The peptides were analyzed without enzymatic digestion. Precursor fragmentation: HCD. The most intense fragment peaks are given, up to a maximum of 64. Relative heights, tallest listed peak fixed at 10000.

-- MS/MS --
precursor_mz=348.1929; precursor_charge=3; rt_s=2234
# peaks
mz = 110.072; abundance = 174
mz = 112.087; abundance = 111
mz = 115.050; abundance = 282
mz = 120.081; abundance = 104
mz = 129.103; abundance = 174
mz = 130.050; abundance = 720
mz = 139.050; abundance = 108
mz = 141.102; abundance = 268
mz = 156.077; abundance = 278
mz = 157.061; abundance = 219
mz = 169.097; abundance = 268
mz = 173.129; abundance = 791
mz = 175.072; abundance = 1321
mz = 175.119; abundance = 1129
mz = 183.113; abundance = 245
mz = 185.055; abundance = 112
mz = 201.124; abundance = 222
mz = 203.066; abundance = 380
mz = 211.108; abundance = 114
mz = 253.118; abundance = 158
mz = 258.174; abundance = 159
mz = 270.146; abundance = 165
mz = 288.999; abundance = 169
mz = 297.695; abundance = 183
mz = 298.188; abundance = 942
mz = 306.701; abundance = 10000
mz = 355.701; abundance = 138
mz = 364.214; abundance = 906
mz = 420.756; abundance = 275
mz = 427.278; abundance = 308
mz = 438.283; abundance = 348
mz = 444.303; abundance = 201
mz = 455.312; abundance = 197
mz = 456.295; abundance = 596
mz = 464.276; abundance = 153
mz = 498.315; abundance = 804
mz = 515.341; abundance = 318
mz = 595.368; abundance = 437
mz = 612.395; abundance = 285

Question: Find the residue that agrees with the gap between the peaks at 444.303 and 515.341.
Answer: The residue mass of alanine (A) is 71.037, which matches the gap of 71.038.

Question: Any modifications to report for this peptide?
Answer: No, nothing to report.

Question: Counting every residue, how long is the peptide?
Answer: Residues: 9.

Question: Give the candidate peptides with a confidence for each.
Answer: DSIDPALRR
Confidence: 90%
Other contenders: DSLDPALRR [5%]

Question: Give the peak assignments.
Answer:
immonium R-NH3	112.087
internal PA-CO	141.102
internal PA	169.097
internal SI-CO	173.129
a2	175.072
y1	175.119
internal SI-H2O	183.113
b2-H2O	185.055
internal SI	201.124
b2	203.066
y4++	258.174
y5-NH3++	298.188
y5++	306.701
y6-NH3++	355.701
y6++	364.214
y7++	420.756
y3-NH3	427.278
internal PALR	438.283
y3	444.303
y8++	464.276
y4-NH3	498.315
y4	515.341
y5-NH3	595.368
y5	612.395

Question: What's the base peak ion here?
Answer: Peak m/z 306.701 -> y5++: the last 5 residues (PALRR), charge 2+.

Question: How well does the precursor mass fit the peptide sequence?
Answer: Error +0.2 ppm vs. calculated m/z 348.1928.